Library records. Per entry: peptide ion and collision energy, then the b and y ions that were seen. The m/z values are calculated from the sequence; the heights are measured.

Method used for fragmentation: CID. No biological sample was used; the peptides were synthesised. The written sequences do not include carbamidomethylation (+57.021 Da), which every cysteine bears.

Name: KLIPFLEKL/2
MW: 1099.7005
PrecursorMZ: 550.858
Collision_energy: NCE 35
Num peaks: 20
242.186 5 b2
260.197 8 y2
300.199 1 b5++
325.200 1 y5++
355.270 40 b3
373.726 2 y6++
389.239 4 y3
421.263 1 b7++
430.268 2 y7++
452.323 1 b4
485.310 2 b8++
502.324 3 y4
599.392 3 b5
649.392 2 y5
712.476 9 b6
746.445 100 y6
841.518 24 b7
859.529 26 y7
969.613 6 b8
972.613 25 y8

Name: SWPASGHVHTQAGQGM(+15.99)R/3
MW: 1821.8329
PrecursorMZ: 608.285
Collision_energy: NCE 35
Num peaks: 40
175.119 1 y1
254.121 1 y4++
274.119 11 b2
322.154 1 y2
362.164 1 b7++
371.171 1 b3
379.176 1 y3
382.179 1 y7++
411.698 1 b8++
432.703 1 y8++
442.208 1 b4
480.228 1 b9++
501.233 1 y9++
507.234 1 y4
529.241 2 b5
530.752 1 b10++
550.767 1 y10++
564.256 2 y5
586.262 2 b6
594.781 1 b11++
619.296 1 y11++
630.299 1 b12++
635.293 1 y6
647.807 3 y12++
658.810 1 b13++
691.323 5 y13++
722.839 1 b14++
723.321 1 b7
726.842 5 y14++
751.350 1 b15++
763.352 1 y7
775.368 100 y15++
822.389 1 b8
864.399 1 y8
959.448 1 b9
1001.458 1 y9
1060.496 1 b10
1100.527 1 y10
1237.585 1 y11
1294.607 1 y12

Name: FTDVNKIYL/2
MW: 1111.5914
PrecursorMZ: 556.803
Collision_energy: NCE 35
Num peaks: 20
249.123 17 b2
295.165 72 y2
353.182 1 b6++
364.150 8 b3
375.231 1 y6++
408.249 4 y3
409.724 5 b7++
432.745 3 y7++
463.219 12 b4
483.269 6 y8++
491.256 77 b8++
536.344 6 y4
577.262 6 b5
650.387 23 y5
705.357 14 b6
749.456 9 y6
818.441 100 b7
864.483 43 y7
965.530 4 y8
981.504 54 b8

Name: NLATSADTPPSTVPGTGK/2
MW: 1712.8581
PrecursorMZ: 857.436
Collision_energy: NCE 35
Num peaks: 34
299.171 2 b3
305.182 1 y3
362.203 1 y4
400.219 3 b4
422.232 1 y9++
459.256 100 y5
487.251 1 b5
521.282 1 y11++
558.288 11 b6
558.325 11 y6
659.372 4 y7
673.315 8 b7
708.354 2 y15++
743.873 6 y16++
746.404 1 y8
774.363 36 b8
800.415 2 y17++
843.457 3 y9
871.416 1 b9
940.510 70 y10
968.468 1 b10
1041.557 15 y11
1055.500 2 b11
1156.548 18 b12
1156.584 18 y12
1227.622 7 y13
1255.616 91 b13
1314.654 8 y14
1352.669 1 b14
1409.691 1 b15
1415.701 5 y15
1486.738 1 y16
1510.738 4 b16
1567.760 1 b17

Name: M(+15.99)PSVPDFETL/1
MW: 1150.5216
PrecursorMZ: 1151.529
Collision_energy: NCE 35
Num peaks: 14
332.127 1 b3
362.192 1 y3
431.196 3 b4
509.261 1 y4
528.249 1 b5
624.288 1 y5
643.276 3 b6
721.340 100 y6
790.344 5 b7
820.409 9 y7
907.441 6 y8
919.387 11 b8
1004.494 2 y9
1020.434 8 b9

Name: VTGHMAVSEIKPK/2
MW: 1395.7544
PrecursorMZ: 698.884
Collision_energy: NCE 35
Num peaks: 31
201.123 1 b2
244.166 54 y2
258.145 1 b3
299.144 1 b6++
351.213 5 y6++
372.261 22 y3
392.195 1 b8++
395.204 19 b4
436.266 2 y8++
485.345 59 y4
513.258 5 b10++
526.244 44 b5
570.316 37 y10++
577.305 8 b11++
597.281 51 b6
598.826 76 y11++
614.387 25 y5
625.832 26 b12++
649.350 56 y12++
701.419 6 y6
783.382 15 b8
800.488 57 y7
871.525 100 y8
912.424 41 b9
1002.565 82 y9
1025.508 97 b10
1139.624 4 y10
1153.603 80 b11
1196.646 14 y11
1250.656 4 b12
1297.693 1 y12